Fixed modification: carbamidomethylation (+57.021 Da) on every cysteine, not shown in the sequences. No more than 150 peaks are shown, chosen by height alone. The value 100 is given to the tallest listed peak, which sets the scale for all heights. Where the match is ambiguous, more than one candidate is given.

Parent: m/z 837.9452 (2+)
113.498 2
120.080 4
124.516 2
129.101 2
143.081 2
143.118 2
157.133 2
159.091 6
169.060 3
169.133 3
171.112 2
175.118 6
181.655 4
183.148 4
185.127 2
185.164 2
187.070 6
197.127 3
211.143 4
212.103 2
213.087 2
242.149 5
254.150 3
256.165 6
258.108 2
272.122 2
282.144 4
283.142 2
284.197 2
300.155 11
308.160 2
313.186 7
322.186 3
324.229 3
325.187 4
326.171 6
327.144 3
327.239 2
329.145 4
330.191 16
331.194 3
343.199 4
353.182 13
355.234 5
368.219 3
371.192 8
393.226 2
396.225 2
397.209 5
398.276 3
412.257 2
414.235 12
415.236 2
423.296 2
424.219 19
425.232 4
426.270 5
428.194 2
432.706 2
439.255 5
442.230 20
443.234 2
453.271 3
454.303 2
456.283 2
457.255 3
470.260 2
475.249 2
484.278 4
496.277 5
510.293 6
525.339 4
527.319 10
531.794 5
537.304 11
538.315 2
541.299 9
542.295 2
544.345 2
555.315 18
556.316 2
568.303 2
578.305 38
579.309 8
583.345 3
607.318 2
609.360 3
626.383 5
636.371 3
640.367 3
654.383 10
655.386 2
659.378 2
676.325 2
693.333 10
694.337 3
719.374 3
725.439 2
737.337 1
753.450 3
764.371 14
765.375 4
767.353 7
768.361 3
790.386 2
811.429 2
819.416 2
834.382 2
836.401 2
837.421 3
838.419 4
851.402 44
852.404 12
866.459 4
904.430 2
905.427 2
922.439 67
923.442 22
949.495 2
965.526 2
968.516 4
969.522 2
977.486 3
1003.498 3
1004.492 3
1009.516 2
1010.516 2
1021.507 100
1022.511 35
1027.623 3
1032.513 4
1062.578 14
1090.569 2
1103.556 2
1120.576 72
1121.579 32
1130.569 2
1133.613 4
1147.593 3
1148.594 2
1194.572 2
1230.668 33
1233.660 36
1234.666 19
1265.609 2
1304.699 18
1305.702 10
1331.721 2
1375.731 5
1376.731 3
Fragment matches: y1 (175.118), y2 (322.186), y3 (393.226), y5 (578.305), y6 (693.333), y7 (764.371), y8 (851.402), y9 (922.439), y10 (1021.507), y11 (1120.576), y12 (1233.660), y13 (1304.699), y14 (1375.731), b2 (187.070), b3 (300.155), b4 (371.192), b5 (442.230), b6 (555.315), b7 (654.383), b8 (753.450), y8-NH3 (834.382), y9-H2O (904.430), y10-H2O (1003.498), y11-NH3 (1103.556), b2-H2O (169.060), b3-H2O (282.144), b4-H2O (353.182), b5-H2O (424.219), b6-H2O (537.304), b7-H2O (636.371), a4 (343.199), a5 (414.235), a6 (527.319), internal AA (143.081), internal GL-CO (143.118), internal LA-CO (157.133), internal GL (171.112), internal LA (185.127), internal GLA (242.149), internal LAA (256.165), internal ALV (284.197), internal GLAA (313.186), internal AALV (355.234), Imm-F (120.080), a5 isotope (415.236), b5 isotope (443.234), b6 isotope (556.316), y5 isotope (579.309), b7 isotope (655.386), y6 isotope (694.337), y7 isotope (765.375), y8 isotope (852.404), y9-H2O isotope (905.427), y9 isotope (923.442), y10-H2O isotope (1004.492), y10 isotope (1022.511), y11 isotope (1121.579), y12 isotope (1234.666), y13 isotope (1305.702), y14 isotope (1376.731)
Best hit: EGLAALVVASADGQAFR (99%)
Modified residues: none
Elemental formula: C73H119N21O24
Mass error: +1.3 ppm
Explained intensity: 71%
Backbone bonds with an ion: 14 of 16
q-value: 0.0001
From protein: NYN domain-containing protein (Rv0207c, P96389)
Protein positions: 150-166
Precursor neutral mass: 1673.876 Da

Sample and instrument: Sample from Mycobacterium tuberculosis H37Rv. For digestion, trypsin was used. Mass spectrometer: Orbitrap Eclipse.